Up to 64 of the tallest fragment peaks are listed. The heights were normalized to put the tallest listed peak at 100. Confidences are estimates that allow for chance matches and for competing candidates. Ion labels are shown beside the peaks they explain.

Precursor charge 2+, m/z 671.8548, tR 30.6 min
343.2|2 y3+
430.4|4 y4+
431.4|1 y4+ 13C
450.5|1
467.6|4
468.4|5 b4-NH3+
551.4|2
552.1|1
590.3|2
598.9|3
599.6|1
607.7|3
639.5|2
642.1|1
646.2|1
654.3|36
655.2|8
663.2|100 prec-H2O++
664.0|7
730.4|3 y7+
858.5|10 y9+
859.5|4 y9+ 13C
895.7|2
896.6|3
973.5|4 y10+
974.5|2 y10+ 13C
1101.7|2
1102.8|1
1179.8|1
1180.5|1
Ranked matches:
- QIKDGAGNESPVK [99%]
PTMs: none | Elemental formula: C56H95N17O21 | Backbone bonds with an ion: 5 of 12 | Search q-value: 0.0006

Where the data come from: The sample: material: root nodule bacteroids. Enzymatic digestion was performed using trypsin. Fragmentation: CID; instrument: LTQ Orbitrap. Fragments were measured at unit resolution, so match them within 0.5 m/z.